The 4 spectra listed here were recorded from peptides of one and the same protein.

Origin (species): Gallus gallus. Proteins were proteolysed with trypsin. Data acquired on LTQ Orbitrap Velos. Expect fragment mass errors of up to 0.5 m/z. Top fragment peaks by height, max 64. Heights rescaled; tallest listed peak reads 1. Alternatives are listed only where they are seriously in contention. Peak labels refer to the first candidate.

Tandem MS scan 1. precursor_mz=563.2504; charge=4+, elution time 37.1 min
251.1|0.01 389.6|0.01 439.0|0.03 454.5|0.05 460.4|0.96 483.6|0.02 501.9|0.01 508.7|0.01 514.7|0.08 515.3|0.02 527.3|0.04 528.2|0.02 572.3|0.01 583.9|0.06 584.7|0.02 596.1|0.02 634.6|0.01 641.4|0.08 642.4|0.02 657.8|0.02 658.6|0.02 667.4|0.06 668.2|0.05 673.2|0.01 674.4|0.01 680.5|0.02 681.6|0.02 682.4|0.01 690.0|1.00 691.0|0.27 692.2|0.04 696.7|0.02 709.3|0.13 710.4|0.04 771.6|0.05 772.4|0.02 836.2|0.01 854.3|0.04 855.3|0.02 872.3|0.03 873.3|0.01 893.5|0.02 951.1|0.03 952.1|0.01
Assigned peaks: y12^3+ at 460.4, y13^3+ at 514.7, y9^2+ at 527.3, y10^2+ at 583.9, y11^2+ at 641.4, y17^3+ at 667.4, y12^2+ at 690.0, b6 at 709.3, b6 13C at 710.4, y13^2+ at 771.6, b7-18 at 854.3, b7-18 13C at 855.3, b7 at 872.3, b7 13C at 873.3, y15^2+ at 893.5, y16^2+ at 951.1
Proposed peptide: YSVDDEYPDLSVHNNHM(+15.99)AK
Est. probability: 98%
Other candidates: none close

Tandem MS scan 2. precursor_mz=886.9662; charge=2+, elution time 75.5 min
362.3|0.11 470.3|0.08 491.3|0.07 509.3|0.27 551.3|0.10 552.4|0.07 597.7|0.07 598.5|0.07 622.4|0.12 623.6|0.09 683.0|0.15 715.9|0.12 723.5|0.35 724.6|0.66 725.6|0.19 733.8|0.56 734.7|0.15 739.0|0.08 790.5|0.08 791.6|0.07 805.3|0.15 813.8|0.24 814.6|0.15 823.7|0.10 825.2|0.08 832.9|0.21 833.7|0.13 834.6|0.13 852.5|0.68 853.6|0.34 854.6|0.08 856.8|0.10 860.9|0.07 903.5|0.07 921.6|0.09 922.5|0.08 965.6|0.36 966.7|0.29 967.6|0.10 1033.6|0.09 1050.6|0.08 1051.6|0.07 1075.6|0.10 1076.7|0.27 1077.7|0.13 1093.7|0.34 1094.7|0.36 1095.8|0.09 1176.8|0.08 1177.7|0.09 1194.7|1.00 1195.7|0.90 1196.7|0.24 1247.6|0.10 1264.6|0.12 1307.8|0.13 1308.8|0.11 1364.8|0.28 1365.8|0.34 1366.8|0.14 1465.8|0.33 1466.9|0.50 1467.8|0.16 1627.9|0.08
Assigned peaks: y3 at 362.3, y4-18 at 491.3, y4 at 509.3, a5 at 551.3, y5 at 622.4, y12^2+ at 683.0, y6 at 723.5, y13-18^2+ at 724.6, y13^2+ at 733.8, b7-18 at 790.5, y7-18 at 834.6, y7 at 852.5, y7 13C at 853.6, b8-18 at 903.5, y8 at 965.6, b9-17 at 1033.6, b9 at 1050.6, b9 13C at 1051.6, y9-18 at 1075.6, y9-17 at 1076.7, y9-17 13C at 1077.7, y9 at 1093.7, y10-18 at 1176.8, y10-17 at 1177.7, y10 at 1194.7, y10 13C at 1195.7, b11-17 at 1247.6, b11 at 1264.6, y11 at 1307.8, y11 13C at 1308.8, y12 at 1364.8, y13 at 1465.8
Proposed peptide: FC(+57.02)TGLTQIETLFKSK
Est. probability: 99%
Other candidates: none close

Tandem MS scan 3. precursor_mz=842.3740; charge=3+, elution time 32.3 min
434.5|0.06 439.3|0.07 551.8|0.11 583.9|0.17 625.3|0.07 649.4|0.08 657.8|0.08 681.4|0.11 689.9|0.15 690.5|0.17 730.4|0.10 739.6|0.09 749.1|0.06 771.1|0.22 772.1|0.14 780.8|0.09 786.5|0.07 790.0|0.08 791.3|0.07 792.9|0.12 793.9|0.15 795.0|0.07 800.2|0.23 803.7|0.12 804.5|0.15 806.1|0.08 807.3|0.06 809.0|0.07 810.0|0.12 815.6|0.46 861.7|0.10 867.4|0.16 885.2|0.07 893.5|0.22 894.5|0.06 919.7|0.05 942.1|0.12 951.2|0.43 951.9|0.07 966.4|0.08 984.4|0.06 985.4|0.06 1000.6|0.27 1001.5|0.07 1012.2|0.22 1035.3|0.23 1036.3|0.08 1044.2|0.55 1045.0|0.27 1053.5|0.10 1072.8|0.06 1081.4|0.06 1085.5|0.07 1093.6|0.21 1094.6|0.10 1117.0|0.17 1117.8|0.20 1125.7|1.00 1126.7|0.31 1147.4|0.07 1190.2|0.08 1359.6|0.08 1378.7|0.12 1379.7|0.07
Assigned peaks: y7^2+ at 434.5, b3 at 439.3, y10^2+ at 583.9, b5 at 625.3, y12^2+ at 689.9, y6 at 730.4, b13^2+ at 780.8, y7 at 867.4, y15^2+ at 893.5, y16-18^2+ at 942.1, y16^2+ at 951.2, y8 at 966.4, b8 at 984.4, y17^2+ at 1000.6, y18^2+ at 1044.2, y9 at 1053.5, y19^2+ at 1125.7, b9 at 1147.4, b11 at 1359.6, y12 at 1378.7, y12 13C at 1379.7
Proposed peptide: M(+15.99)KYSVDDEYPDLSVHNNHM(+15.99)AK
Est. probability: 99%
Other candidates: none close

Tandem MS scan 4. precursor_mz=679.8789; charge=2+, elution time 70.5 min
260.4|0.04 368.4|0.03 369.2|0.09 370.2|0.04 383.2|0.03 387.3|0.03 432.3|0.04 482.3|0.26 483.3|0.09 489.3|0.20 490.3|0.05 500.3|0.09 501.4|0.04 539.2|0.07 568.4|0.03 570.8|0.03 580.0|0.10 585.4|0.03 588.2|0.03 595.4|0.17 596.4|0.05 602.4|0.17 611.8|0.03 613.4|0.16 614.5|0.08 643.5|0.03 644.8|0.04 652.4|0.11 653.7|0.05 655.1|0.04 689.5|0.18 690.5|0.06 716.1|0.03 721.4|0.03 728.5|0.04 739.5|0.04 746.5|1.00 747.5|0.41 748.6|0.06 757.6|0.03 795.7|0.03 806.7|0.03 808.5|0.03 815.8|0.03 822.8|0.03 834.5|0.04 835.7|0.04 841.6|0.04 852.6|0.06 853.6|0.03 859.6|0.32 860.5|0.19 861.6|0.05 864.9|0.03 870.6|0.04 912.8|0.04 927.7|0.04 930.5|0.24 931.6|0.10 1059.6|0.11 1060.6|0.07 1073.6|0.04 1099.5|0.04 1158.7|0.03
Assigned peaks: y2 at 260.4, y4 at 432.3, b5-18 at 482.3, b5-18 13C at 483.3, y5 at 489.3, y5 13C at 490.3, b5 at 500.3, b5 13C at 501.4, y12^2+ at 580.0, b6-18 at 595.4, y6 at 602.4, b6 at 613.4, b6 13C at 614.5, b7-18 at 652.4, y7 at 689.5, y7 13C at 690.5, y8-18 at 728.5, y8 at 746.5, y8 13C at 747.5, b8 at 757.6, b9-18 at 852.6, b9-18 13C at 853.6, y9 at 859.6, y9 13C at 860.5, b9 at 870.6, b10 at 927.7, y10 at 930.5, y10 13C at 931.6, y11 at 1059.6, y11 13C at 1060.6, b12 at 1099.5, y12 at 1158.7
Proposed peptide: LSVEALGSLGGDLK
Est. probability: 99%
Other candidates: none close

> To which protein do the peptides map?
Creatine kinase B-type (CKB, P05122).

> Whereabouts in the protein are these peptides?
MKYSVDDEYPDLSVHNNHMAK (12-32), YSVDDEYPDLSVHNNHMAK (14-32), LSVEALGSLGGDLK (157-170), FCTGLTQIETLFKSK (253-267).

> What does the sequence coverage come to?
50 of the 381 residues, or 13%.